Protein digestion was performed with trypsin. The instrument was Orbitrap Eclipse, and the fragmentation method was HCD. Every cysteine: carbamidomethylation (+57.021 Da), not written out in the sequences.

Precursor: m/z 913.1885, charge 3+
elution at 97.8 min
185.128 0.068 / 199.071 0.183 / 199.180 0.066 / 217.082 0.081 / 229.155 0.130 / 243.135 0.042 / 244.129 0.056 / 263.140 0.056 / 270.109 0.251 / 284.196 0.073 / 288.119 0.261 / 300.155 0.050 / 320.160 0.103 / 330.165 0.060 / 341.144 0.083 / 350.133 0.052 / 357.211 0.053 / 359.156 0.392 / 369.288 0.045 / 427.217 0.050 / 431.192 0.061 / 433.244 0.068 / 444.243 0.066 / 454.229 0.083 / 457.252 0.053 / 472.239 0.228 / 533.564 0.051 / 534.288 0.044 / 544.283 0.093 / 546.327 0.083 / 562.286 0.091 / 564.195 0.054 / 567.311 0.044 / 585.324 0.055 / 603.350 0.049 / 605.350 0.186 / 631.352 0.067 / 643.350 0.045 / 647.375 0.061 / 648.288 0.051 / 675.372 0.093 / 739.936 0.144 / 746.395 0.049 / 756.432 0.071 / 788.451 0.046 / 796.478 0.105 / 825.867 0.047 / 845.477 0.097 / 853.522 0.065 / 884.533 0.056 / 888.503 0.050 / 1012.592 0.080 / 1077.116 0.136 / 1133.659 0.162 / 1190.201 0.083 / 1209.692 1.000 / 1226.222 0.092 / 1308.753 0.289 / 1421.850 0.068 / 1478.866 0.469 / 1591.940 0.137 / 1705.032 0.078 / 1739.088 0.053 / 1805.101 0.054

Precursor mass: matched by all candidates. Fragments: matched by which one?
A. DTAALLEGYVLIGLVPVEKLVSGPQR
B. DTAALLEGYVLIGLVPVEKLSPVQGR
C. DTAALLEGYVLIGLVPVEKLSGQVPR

The answer is A. Matched b and y ions per candidate: 23 for A, 21 for B and 21 for C.

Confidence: high
Fragment ions: 457.25 -> y4 | 544.28 -> y5 | 643.35 -> y6 | 756.43 -> y7 | 884.53 -> y8 | 1209.69 -> y11 | 605.35 -> y11++ | 1308.75 -> y12 | 1421.85 -> y13 | 1478.87 -> y14 | 739.94 -> y14++ | 1591.94 -> y15 | 796.48 -> y15++ | 1705.03 -> y16 | 1012.59 -> y19++ | 1077.12 -> y20++ | 1133.66 -> y21++ | 1190.20 -> y22++ | 217.08 -> b2 | 288.12 -> b3 | 359.16 -> b4 | 472.24 -> b5 | 585.32 -> b6 | 199.07 -> b2-H2O | 270.11 -> b3-H2O | 341.14 -> b4-H2O | 454.23 -> b5-H2O | 567.31 -> b6-H2O | 444.24 -> a5 | 185.13 -> int(AL) | 243.14 -> int(LE) | 244.13 -> int(TAA) | 263.14 -> int(YV) | 284.20 -> int(LIG) | 300.16 -> int(LEG) | 320.16 -> int(GYV) | 350.13 -> int(EGY) | 357.21 -> int(VEK) | 433.24 -> int(GYVL)